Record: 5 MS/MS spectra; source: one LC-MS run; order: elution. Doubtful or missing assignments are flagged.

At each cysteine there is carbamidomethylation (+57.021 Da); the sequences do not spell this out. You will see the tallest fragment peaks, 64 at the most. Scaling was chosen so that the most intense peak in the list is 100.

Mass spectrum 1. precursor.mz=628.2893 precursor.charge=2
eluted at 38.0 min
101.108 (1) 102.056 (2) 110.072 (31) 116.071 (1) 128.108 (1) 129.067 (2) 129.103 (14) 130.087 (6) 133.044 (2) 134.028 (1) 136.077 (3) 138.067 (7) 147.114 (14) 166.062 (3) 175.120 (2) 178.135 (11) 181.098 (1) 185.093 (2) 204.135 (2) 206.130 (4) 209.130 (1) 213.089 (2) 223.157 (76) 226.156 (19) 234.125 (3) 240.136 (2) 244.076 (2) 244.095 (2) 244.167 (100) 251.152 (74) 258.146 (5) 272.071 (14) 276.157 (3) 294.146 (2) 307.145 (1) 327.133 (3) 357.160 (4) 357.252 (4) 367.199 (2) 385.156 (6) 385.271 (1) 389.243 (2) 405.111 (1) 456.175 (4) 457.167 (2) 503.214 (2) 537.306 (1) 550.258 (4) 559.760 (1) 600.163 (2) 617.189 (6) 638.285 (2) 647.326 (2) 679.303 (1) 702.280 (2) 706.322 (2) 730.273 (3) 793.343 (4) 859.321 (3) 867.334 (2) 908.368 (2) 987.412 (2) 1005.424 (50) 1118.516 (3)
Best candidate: HLPDN[+0.9840]ECIEK
Posterior probability: 99%
Peak labels:
101.108 (1)(K immonium) 102.056 (2)(E immonium) 110.072 (31)(H immonium) 116.071 (1)(unknown) 128.108 (1)(unknown) 129.067 (2)(unknown) 129.103 (14)(y1-H2O) 130.087 (6)(y1-NH3) 133.044 (2)(C(cam) immonium) 134.028 (1)(unknown) 136.077 (3)(unknown) 138.067 (7)(unknown) 147.114 (14)(y1) 166.062 (3)(unknown) 175.120 (2)(unknown) 178.135 (11)(unknown) 181.098 (1)(unknown) 185.093 (2)(int. PD-CO) 204.135 (2)(unknown) 206.130 (4)(unknown) 209.130 (1)(unknown) 213.089 (2)(int. PD) 223.157 (76)(a2) 226.156 (19)(unknown) 234.125 (3)(unknown) 240.136 (2)(unknown) 244.076 (2)(unknown) 244.095 (2)(unknown) 244.167 (100)(unknown) 251.152 (74)(b2) 258.146 (5)(y2-H2O) 272.071 (14)(unknown) 276.157 (3)(y2) 294.146 (2)(unknown) 307.145 (1)(unknown) 327.133 (3)(unknown) 357.160 (4)(unknown) 357.252 (4)(unknown) 367.199 (2)(unknown) 385.156 (6)(unknown) 385.271 (1)(unknown) 389.243 (2)(y3) 405.111 (1)(int. N[+0.9840]EC) 456.175 (4)(unknown) 457.167 (2)(unknown) 503.214 (2)(y8++) 537.306 (1)(unknown) 550.258 (4)(unknown) 559.760 (1)(y9++) 600.163 (2)(unknown) 617.189 (6)(int. PDN[+0.9840]EC) 638.285 (2)(unknown) 647.326 (2)(unknown) 679.303 (1)(unknown) 702.280 (2)(unknown) 706.322 (2)(unknown) 730.273 (3)(int. PDN[+0.9840]ECI) 793.343 (4)(y6) 859.321 (3)(unknown) 867.334 (2)(b7) 908.368 (2)(y7) 987.412 (2)(y8-H2O) 1005.424 (50)(y8) 1118.516 (3)(y9)

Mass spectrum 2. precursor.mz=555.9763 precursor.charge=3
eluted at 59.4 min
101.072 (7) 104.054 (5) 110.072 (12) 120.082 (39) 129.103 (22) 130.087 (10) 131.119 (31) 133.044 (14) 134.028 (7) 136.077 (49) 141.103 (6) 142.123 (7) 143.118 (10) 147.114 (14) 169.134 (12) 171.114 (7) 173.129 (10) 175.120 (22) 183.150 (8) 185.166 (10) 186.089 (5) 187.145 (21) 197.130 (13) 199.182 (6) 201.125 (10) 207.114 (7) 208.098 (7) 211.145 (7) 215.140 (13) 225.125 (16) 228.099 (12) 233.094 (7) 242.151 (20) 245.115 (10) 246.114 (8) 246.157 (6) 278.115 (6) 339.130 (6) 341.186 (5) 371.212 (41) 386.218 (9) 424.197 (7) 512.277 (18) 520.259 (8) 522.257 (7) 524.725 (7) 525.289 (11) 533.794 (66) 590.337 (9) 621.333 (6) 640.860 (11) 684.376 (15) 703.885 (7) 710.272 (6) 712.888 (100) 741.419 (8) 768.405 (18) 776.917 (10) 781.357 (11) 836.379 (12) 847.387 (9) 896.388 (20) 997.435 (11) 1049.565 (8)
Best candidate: IQGSTIPIN[+0.9840]QARPNR
Posterior probability: 95%
Peak labels:
101.072 (7)(Q immonium) 104.054 (5)(unknown) 110.072 (12)(unknown) 120.082 (39)(unknown) 129.103 (22)(unknown) 130.087 (10)(unknown) 131.119 (31)(unknown) 133.044 (14)(unknown) 134.028 (7)(unknown) 136.077 (49)(unknown) 141.103 (6)(unknown) 142.123 (7)(unknown) 143.118 (10)(unknown) 147.114 (14)(unknown) 169.134 (12)(unknown) 171.114 (7)(unknown) 173.129 (10)(unknown) 175.120 (22)(y1) 183.150 (8)(int. IP-CO) 185.166 (10)(unknown) 186.089 (5)(int. QG) 187.145 (21)(int. TI-CO) 197.130 (13)(int. TI-H2O) 199.182 (6)(unknown) 201.125 (10)(unknown) 207.114 (7)(unknown) 208.098 (7)(unknown) 211.145 (7)(int. IP) 215.140 (13)(int. TI) 225.125 (16)(b2-NH3) 228.099 (12)(unknown) 233.094 (7)(unknown) 242.151 (20)(b2) 245.115 (10)(unknown) 246.114 (8)(unknown) 246.157 (6)(unknown) 278.115 (6)(unknown) 339.130 (6)(unknown) 341.186 (5)(unknown) 371.212 (41)(y6++) 386.218 (9)(y3) 424.197 (7)(unknown) 512.277 (18)(unknown) 520.259 (8)(unknown) 522.257 (7)(unknown) 524.725 (7)(unknown) 525.289 (11)(y4-NH3) 533.794 (66)(y9++) 590.337 (9)(y10++) 621.333 (6)(unknown) 640.860 (11)(b12++) 684.376 (15)(y12++) 703.885 (7)(y13-H2O++) 710.272 (6)(unknown) 712.888 (100)(y13++) 741.419 (8)(y6) 768.405 (18)(y14-NH3++) 776.917 (10)(y14++) 781.357 (11)(unknown) 836.379 (12)(unknown) 847.387 (9)(unknown) 896.388 (20)(unknown) 997.435 (11)(unknown) 1049.565 (8)(y9-NH3)

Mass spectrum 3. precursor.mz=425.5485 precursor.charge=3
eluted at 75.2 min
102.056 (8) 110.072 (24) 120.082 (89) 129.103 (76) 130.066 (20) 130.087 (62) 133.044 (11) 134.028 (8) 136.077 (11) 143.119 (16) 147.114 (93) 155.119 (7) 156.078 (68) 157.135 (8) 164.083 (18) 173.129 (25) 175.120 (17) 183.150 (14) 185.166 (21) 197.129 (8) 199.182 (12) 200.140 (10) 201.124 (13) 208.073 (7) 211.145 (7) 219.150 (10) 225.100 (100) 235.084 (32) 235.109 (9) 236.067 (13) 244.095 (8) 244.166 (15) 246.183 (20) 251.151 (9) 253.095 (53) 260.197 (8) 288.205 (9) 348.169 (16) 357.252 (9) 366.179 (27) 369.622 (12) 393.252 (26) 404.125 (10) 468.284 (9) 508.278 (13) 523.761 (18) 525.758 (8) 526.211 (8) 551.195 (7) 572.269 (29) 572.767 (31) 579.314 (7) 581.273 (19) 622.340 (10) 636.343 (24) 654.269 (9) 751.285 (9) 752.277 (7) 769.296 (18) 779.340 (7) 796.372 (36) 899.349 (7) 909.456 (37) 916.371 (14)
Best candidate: LN[+0.9840]HLCGADFVK
Posterior probability: 99%
Peak labels:
102.056 (8)(unknown) 110.072 (24)(H immonium) 120.082 (89)(F immonium) 129.103 (76)(y1-H2O) 130.066 (20)(unknown) 130.087 (62)(y1-NH3) 133.044 (11)(C(cam) immonium) 134.028 (8)(unknown) 136.077 (11)(unknown) 143.119 (16)(unknown) 147.114 (93)(y1) 155.119 (7)(unknown) 156.078 (68)(unknown) 157.135 (8)(unknown) 164.083 (18)(unknown) 173.129 (25)(unknown) 175.120 (17)(unknown) 183.150 (14)(unknown) 185.166 (21)(unknown) 197.129 (8)(y3++) 199.182 (12)(unknown) 200.140 (10)(unknown) 201.124 (13)(a2) 208.073 (7)(unknown) 211.145 (7)(unknown) 219.150 (10)(unknown) 225.100 (100)(int. N[+0.9840]H-CO) 235.084 (32)(unknown) 235.109 (9)(unknown) 236.067 (13)(unknown) 244.095 (8)(int. GAD) 244.166 (15)(unknown) 246.183 (20)(y2) 251.151 (9)(int. HL) 253.095 (53)(int. N[+0.9840]H) 260.197 (8)(unknown) 288.205 (9)(unknown) 348.169 (16)(b3-H2O) 357.252 (9)(unknown) 366.179 (27)(b3) 369.622 (12)(unknown) 393.252 (26)(y3) 404.125 (10)(int. CGAD) 468.284 (9)(unknown) 508.278 (13)(y4) 523.761 (18)(y9++) 525.758 (8)(unknown) 526.211 (8)(int. N[+0.9840]HLC) 551.195 (7)(unknown) 572.269 (29)(y10-H2O++) 572.767 (31)(y10-NH3++) 579.314 (7)(y5) 581.273 (19)(y10++) 622.340 (10)(unknown) 636.343 (24)(y6) 654.269 (9)(unknown) 751.285 (9)(unknown) 752.277 (7)(unknown) 769.296 (18)(unknown) 779.340 (7)(y7-NH3) 796.372 (36)(y7) 899.349 (7)(unknown) 909.456 (37)(y8) 916.371 (14)(unknown)

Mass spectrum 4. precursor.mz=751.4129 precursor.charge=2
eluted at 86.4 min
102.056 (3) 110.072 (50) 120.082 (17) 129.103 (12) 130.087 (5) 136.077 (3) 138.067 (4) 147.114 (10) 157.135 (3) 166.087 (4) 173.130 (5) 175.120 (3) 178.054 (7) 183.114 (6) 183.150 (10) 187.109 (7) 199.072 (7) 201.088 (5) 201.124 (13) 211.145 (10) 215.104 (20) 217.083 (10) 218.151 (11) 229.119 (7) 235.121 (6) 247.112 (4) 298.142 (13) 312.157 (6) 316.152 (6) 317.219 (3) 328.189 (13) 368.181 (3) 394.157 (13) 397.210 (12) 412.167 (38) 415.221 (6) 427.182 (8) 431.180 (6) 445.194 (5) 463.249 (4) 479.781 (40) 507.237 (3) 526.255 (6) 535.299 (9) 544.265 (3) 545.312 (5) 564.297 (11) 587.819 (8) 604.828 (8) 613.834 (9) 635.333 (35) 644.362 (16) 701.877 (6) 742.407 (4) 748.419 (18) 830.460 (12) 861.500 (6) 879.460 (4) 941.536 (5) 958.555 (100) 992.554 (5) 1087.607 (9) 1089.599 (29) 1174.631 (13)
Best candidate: VDLSQ[+0.9840]PLIATCRK
Posterior probability: 99%
Peak labels:
102.056 (3)(unknown) 110.072 (50)(unknown) 120.082 (17)(unknown) 129.103 (12)(y1-H2O) 130.087 (5)(y1-NH3) 136.077 (3)(unknown) 138.067 (4)(unknown) 147.114 (10)(y1) 157.135 (3)(unknown) 166.087 (4)(unknown) 173.130 (5)(int. LS-CO) 175.120 (3)(unknown) 178.054 (7)(unknown) 183.114 (6)(int. LS-H2O) 183.150 (10)(int. PL-CO) 187.109 (7)(a2) 199.072 (7)(int. SQ[+0.9840]-H2O) 201.088 (5)(unknown) 201.124 (13)(int. LS) 211.145 (10)(int. PL) 215.104 (20)(b2) 217.083 (10)(int. SQ[+0.9840]) 218.151 (11)(unknown) 229.119 (7)(int. DL) 235.121 (6)(unknown) 247.112 (4)(unknown) 298.142 (13)(int. DLS-H2O) 312.157 (6)(unknown) 316.152 (6)(int. DLS) 317.219 (3)(unknown) 328.189 (13)(b3) 368.181 (3)(unknown) 394.157 (13)(unknown) 397.210 (12)(b4-H2O) 412.167 (38)(unknown) 415.221 (6)(b4) 427.182 (8)(unknown) 431.180 (6)(unknown) 445.194 (5)(int. DLSQ[+0.9840]) 463.249 (4)(y3) 479.781 (40)(y8++) 507.237 (3)(unknown) 526.255 (6)(b5-H2O) 535.299 (9)(y9-H2O++) 544.265 (3)(b5) 545.312 (5)(unknown) 564.297 (11)(y4) 587.819 (8)(y10++) 604.828 (8)(unknown) 613.834 (9)(unknown) 635.333 (35)(y5) 644.362 (16)(y11++) 701.877 (6)(y12++) 742.407 (4)(precursor-H2O++) 748.419 (18)(y6) 830.460 (12)(unknown) 861.500 (6)(y7) 879.460 (4)(unknown) 941.536 (5)(y8-NH3) 958.555 (100)(y8) 992.554 (5)(unknown) 1087.607 (9)(y9) 1089.599 (29)(unknown) 1174.631 (13)(y10)

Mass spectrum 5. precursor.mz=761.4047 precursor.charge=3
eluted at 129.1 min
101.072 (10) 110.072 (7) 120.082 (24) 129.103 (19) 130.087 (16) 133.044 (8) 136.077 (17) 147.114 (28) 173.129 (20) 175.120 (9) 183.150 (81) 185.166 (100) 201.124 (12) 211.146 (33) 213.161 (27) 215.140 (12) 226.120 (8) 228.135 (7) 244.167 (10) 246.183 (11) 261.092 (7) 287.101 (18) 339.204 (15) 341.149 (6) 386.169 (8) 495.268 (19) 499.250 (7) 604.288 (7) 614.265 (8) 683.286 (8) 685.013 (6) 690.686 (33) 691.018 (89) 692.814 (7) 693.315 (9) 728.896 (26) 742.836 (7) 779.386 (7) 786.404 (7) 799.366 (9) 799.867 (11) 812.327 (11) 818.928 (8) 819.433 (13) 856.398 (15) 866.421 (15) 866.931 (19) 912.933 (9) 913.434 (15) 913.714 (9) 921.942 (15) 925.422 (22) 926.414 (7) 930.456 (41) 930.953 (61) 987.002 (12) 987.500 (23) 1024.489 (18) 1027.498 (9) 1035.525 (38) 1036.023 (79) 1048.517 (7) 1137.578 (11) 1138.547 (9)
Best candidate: VIPIQCN[+0.9840]IRNEEEVNNLVK
Posterior probability: 70%
Close rivals: VIPIQCNIRNEEEVNN[+0.9840]LVK 5%; VIPIQCNIRNEEEVN[+0.9840]NLVK 5%; VIPIQCNIRN[+0.9840]EEEVNNLVK 5%
Same sequence; the site is what is uncertain.
Peak labels (top candidate):
101.072 (10)(Q immonium) 110.072 (7)(unknown) 120.082 (24)(unknown) 129.103 (19)(y1-H2O) 130.087 (16)(y1-NH3) 133.044 (8)(C(cam) immonium) 136.077 (17)(unknown) 147.114 (28)(y1) 173.129 (20)(unknown) 175.120 (9)(unknown) 183.150 (81)(unknown) 185.166 (100)(a2) 201.124 (12)(unknown) 211.146 (33)(unknown) 213.161 (27)(b2) 215.140 (12)(unknown) 226.120 (8)(unknown) 228.135 (7)(unknown) 244.167 (10)(unknown) 246.183 (11)(y2) 261.092 (7)(unknown) 287.101 (18)(unknown) 339.204 (15)(int. PIQ) 341.149 (6)(unknown) 386.169 (8)(unknown) 495.268 (19)(unknown) 499.250 (7)(unknown) 604.288 (7)(unknown) 614.265 (8)(int. PIQCN[+0.9840]) 683.286 (8)(unknown) 685.013 (6)(unknown) 690.686 (33)(y17+++) 691.018 (89)(unknown) 692.814 (7)(unknown) 693.315 (9)(unknown) 728.896 (26)(y12++) 742.836 (7)(unknown) 779.386 (7)(unknown) 786.404 (7)(y13++) 799.366 (9)(unknown) 799.867 (11)(unknown) 812.327 (11)(unknown) 818.928 (8)(unknown) 819.433 (13)(unknown) 856.398 (15)(unknown) 866.421 (15)(y14++) 866.931 (19)(unknown) 912.933 (9)(unknown) 913.434 (15)(unknown) 913.714 (9)(unknown) 921.942 (15)(y15-NH3++) 925.422 (22)(unknown) 926.414 (7)(unknown) 930.456 (41)(y15++) 930.953 (61)(y15++ iso1) 987.002 (12)(y16++) 987.500 (23)(y16++ iso1) 1024.489 (18)(unknown) 1027.498 (9)(unknown) 1035.525 (38)(y17++) 1036.023 (79)(y17++ iso1) 1048.517 (7)(unknown) 1137.578 (11)(unknown) 1138.547 (9)(unknown)

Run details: Source organism: Homo sapiens. The sample: method: Q Exactive, LC-MS/MS. The protease used was trypsin. Peptide fragmentation: HCD.